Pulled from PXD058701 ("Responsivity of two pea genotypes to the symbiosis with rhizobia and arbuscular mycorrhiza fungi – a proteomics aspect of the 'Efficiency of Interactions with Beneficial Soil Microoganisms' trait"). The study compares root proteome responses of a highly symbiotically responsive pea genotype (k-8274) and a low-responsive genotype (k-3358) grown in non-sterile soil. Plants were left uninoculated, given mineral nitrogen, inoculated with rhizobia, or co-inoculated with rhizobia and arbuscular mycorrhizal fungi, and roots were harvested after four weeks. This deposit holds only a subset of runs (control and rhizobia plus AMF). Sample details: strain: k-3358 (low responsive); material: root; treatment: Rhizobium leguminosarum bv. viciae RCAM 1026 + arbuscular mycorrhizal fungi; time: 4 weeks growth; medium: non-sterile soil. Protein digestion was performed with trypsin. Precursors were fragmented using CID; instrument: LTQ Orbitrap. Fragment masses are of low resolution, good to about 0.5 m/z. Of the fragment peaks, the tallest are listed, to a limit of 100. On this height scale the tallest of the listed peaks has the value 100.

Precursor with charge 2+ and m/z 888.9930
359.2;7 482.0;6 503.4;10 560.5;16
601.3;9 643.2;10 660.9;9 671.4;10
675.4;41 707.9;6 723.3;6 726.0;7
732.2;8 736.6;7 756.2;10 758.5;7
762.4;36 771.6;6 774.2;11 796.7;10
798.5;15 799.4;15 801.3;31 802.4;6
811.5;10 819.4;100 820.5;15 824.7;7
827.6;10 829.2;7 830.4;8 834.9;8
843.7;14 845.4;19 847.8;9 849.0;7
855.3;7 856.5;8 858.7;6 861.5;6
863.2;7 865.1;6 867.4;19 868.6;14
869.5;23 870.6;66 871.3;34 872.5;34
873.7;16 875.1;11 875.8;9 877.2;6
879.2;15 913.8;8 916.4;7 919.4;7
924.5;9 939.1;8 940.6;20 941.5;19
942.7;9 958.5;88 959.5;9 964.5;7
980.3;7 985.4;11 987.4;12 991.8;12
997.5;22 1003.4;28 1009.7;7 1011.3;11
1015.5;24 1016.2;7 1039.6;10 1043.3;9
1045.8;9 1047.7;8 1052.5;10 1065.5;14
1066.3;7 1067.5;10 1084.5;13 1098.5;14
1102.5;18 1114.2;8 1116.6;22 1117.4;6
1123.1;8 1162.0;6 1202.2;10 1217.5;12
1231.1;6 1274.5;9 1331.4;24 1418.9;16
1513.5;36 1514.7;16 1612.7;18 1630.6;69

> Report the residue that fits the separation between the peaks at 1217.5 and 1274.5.
With a residue mass of 57.0, glycine (G) matches the gap of 57.0.

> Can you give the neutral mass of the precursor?
1775.971 Da, i.e. (m/z − 1.00728) × 2.

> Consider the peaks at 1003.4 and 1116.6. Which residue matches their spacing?
It works out to 113.2, which fits leucine or isoleucine (L/I) (residue mass 113.1).

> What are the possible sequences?
VAFETIILAGSDGGSIVK (prob. 99%)

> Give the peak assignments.
359.2,y(3) +IVK
503.4,y(5) +GS
560.5,y(6) +G
675.4,y(7) +D
762.4,y(8) +S
819.4,y(9) +G
1003.4,y(11) +LA
1116.6,y(12) +I
774.2,b(7)
958.5,b(9) +LA
1015.5,b(10) +G
1102.5,b(11) +S
1217.5,b(12) +D
1274.5,b(13) +G
1630.6,b(17)
1098.5,y(12)-H2O
830.4,y(17)-H2O++
643.2,b(6)-H2O
756.2,b(7)-H2O
869.5,b(8)-H2O
940.6,b(9)-H2O
997.5,b(10)-H2O
1084.5,b(11)-H2O
1612.7,b(17)-H2O
820.5,y(9) M+1
959.5,b(9) M+1
1117.4,y(12) M+1

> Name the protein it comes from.
ABA-responsive protein ABR17 (Q06931, Pisum sativum), residues 98 to 115 (shared; other genes: 1).

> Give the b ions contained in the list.
b7, b9, b10, b11, b12, b13 and b17.

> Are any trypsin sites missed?
Missed sites: 0.